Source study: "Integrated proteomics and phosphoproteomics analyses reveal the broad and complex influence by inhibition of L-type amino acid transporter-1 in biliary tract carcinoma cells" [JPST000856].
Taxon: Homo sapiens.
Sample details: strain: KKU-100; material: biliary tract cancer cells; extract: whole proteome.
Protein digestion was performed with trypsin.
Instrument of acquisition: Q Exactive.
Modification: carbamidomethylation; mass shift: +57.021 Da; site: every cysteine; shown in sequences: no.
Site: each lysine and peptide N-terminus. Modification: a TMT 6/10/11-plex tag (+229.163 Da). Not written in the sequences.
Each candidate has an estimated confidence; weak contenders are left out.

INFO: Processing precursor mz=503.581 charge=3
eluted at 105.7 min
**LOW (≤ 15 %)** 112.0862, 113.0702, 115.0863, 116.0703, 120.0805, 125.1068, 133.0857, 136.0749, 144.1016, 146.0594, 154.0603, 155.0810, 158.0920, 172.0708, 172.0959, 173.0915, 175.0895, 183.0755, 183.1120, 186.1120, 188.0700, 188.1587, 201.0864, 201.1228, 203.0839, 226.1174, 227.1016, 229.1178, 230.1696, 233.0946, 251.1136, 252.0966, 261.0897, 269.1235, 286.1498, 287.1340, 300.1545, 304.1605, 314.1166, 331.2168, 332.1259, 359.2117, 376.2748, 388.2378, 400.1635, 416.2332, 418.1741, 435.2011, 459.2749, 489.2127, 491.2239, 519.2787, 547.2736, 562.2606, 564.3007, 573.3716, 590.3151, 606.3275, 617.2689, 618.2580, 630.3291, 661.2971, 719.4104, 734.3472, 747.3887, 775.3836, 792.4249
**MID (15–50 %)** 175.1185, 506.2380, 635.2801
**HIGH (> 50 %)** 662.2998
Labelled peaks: 175.1185 y1 | 304.1605 y2 | 435.2011 y3 | 506.2380 y4 | 635.2801 y5 | 734.3472 y6 | 359.2117 b1 | 416.2332 b2 | 547.2736 b3 | 662.2998 b4 | 775.3836 b5 | 158.0920 y1-NH3 | 286.1498 y2-H2O | 287.1340 y2-NH3 | 418.1741 y3-NH3 | 489.2127 y4-NH3 | 617.2689 y5-H2O | 618.2580 y5-NH3 | 331.2168 a1 | 388.2378 a2 | 519.2787 a3 | 747.3887 a5 | 173.0915 int. EA-CO | 175.0895 int. AM-CO | 183.0755 int. EA-H2O | 201.0864 int. EA | 201.1228 int. N[Deamidated]I-CO | 203.0839 int. AM | 229.1178 int. N[Deamidated]I | 233.0946 int. ME-CO | 261.0897 int. ME | 300.1545 int. VEA | 314.1166 int. EAM-H2O | 332.1259 int. EAM | 112.0862 imm(R-NH3) | 230.1696 cleaved tag
Possible peptides: {"EGMN[Deamidated]IVEAMER": "99%"}
Modifications: deamidation on N4
Calculated mass: 1507.7214 Da
Share of listed intensity explained: 79%
Bonds covered: 10 of 10
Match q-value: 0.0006
Species: Homo sapiens
Observed mass: 1507.721 Da
Order not fixed by the main ion series: none